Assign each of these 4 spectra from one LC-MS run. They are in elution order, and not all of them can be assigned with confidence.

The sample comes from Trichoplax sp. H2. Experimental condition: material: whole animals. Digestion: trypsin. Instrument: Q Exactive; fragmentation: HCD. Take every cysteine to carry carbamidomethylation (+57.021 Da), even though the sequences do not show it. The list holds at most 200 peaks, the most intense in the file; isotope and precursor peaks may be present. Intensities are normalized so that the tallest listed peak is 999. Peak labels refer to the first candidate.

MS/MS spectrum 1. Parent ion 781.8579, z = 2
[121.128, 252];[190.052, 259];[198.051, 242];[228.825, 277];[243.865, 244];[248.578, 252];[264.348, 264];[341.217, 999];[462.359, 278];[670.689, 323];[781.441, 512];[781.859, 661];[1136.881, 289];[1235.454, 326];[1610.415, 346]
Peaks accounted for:
m/z 341.217: y3 +PPK
m/z 781.859: p 2+
Sequence: CKESGCGEWKPPK (60%)

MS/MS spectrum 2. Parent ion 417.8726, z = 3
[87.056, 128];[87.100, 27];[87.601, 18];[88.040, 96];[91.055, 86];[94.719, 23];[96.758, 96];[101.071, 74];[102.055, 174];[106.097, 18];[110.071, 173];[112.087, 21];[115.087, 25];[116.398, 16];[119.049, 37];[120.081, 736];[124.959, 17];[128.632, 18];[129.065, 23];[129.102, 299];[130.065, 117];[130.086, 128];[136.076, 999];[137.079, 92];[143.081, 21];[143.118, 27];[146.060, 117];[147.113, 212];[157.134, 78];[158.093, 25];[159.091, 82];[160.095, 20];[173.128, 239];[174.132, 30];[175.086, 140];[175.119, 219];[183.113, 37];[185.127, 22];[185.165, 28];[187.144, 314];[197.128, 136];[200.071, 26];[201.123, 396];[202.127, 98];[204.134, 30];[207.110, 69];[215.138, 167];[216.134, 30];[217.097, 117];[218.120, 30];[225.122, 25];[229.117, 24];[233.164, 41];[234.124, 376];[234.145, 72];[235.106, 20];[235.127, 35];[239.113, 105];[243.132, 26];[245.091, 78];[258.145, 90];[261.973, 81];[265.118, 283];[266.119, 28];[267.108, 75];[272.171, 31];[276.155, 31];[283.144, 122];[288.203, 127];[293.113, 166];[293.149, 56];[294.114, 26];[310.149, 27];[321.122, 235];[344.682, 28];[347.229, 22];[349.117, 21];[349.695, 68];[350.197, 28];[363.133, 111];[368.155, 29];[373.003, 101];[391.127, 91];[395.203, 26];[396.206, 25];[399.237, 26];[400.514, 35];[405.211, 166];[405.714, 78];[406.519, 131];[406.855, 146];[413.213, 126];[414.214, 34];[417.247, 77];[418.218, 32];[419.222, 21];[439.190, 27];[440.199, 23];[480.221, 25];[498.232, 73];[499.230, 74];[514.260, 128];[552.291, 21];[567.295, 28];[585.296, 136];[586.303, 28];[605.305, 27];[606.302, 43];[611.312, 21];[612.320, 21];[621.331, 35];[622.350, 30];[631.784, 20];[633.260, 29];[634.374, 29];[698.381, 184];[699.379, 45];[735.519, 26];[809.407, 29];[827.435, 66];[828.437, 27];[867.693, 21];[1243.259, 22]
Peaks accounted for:
m/z 147.113: y1 +K
m/z 276.155: y2 +E
m/z 413.213: y3 +H
m/z 207.110: y3 2+
m/z 514.260: y4 +T
m/z 585.296: y5 +A
m/z 293.149: y5 2+
m/z 698.381: y6 +L
m/z 349.695: y6 2+
m/z 129.102: y1-H2O
m/z 130.086: y1-NH3
m/z 258.145: y2-H2O
m/z 395.203: y3-H2O
m/z 809.407: y7-H2O
m/z 405.211: y7-H2O 2+
m/z 245.091: b2-NH3
m/z 480.221: b8-NH3 2+
m/z 87.056: a1
m/z 234.124: a2
m/z 310.149: internal ATH
m/z 368.155: internal THE
m/z 439.190: internal ATHE
m/z 102.055: imm. E
m/z 110.071: imm. H
m/z 120.081: imm. F
m/z 136.076: imm. Y
m/z 137.079: imm. Y iso1
m/z 235.127: a2 iso1
m/z 350.197: y6 2+ iso1
m/z 405.714: y7-H2O 2+ iso1
m/z 414.214: y3 iso1
m/z 586.303: y5 iso1
m/z 699.379: y6 iso1
Sequence: NFYELATHEK (99%)

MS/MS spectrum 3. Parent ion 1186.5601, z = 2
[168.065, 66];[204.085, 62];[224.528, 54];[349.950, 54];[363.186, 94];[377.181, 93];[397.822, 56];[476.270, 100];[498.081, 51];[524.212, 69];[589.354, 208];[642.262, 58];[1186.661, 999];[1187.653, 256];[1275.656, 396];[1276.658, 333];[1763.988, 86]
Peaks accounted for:
m/z 363.186: y3 +TDK
m/z 476.270: y4 +L
m/z 589.354: y5 +L
m/z 1275.656: y12
m/z 377.181: b3 +VNY
m/z 524.212: b4 +M(+15.99)
m/z 1276.658: y12 iso1
Sequence: VNYM(+15.99)QTSEQPTGTCAVLLTDK (90%)

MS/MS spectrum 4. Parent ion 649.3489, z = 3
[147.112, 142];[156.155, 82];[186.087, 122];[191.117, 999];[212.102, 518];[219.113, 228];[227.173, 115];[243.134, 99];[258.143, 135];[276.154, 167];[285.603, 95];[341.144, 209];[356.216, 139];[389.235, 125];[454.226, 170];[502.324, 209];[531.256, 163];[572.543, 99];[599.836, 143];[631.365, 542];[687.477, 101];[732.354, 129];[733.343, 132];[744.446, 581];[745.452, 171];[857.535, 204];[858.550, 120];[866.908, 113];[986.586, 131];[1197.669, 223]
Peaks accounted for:
m/z 147.112: y1 +K
m/z 276.154: y2 +E
m/z 389.235: y3 +L
m/z 502.324: y4 +L
m/z 631.365: y5 +E
m/z 744.446: y6 +I
m/z 857.535: y7 +L
m/z 986.586: y8 +E
m/z 1197.669: y10 +PN
m/z 219.113: b2 +AF
m/z 258.143: y2-H2O
m/z 191.117: a2
m/z 186.087: internal AN
m/z 212.102: internal PN
m/z 227.173: internal LI
m/z 243.134: internal EL
m/z 341.144: internal PNE
m/z 356.216: internal ELI
m/z 454.226: internal LPNE
m/z 745.452: y6 iso1
Sequence: AFMTANLPNELIELLEK (99%)